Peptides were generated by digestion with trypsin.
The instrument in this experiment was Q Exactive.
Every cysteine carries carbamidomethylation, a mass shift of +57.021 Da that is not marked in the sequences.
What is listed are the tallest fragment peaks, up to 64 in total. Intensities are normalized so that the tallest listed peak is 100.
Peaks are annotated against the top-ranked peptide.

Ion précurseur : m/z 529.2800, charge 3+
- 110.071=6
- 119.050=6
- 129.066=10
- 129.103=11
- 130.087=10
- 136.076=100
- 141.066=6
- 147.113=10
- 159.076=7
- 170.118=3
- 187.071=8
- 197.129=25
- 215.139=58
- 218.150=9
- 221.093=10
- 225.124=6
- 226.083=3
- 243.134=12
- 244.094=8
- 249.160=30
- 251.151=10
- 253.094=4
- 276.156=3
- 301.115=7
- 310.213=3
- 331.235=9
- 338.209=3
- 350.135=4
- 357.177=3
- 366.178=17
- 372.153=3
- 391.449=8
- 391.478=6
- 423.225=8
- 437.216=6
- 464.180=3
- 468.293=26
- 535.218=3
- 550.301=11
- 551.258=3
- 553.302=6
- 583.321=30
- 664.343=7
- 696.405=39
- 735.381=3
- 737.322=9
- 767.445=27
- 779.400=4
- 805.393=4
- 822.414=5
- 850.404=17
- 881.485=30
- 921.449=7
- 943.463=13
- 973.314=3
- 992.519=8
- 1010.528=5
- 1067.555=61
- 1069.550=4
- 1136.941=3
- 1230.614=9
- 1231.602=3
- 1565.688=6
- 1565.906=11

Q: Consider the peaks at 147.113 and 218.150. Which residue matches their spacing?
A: For a gap of 71.037, the match is alanine (A), with residue mass 71.037.

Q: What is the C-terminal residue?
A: K, lysine.

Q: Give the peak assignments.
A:
m/z 110.071: immonium H
m/z 129.103: y1-H2O
m/z 130.087: y1-NH3
m/z 136.076: immonium Y
m/z 147.113: y1
m/z 159.076: int(GE-CO)
m/z 187.071: int(GE)
m/z 215.139: a2
m/z 218.150: y2
m/z 221.093: int(YG)
m/z 225.124: b2-H2O
m/z 226.083: int(EN-H2O)
m/z 243.134: b2
m/z 244.094: int(EN)
m/z 251.151: int(HL)
m/z 253.094: int(DH)
m/z 301.115: int(GEN)
m/z 331.235: y3
m/z 338.209: b3-H2O
m/z 350.135: int(YGE)
m/z 366.178: int(LDH)
m/z 372.153: int(GENA)
m/z 437.216: int(ALDH)
m/z 464.180: int(YGEN)
m/z 468.293: y4
m/z 583.321: y5
m/z 696.405: y6
m/z 767.445: y7
m/z 881.485: y8
m/z 992.519: y9-H2O
m/z 1010.528: y9
m/z 1067.555: y10
m/z 1230.614: y11

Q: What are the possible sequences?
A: EIIYGENALDHLAK (0.99)

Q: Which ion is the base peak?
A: m/z 136.076 is immonium Y: the immonium ion of tyrosine.

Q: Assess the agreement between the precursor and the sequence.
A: Calculated m/z 529.2789 implies an error of +2.1 ppm.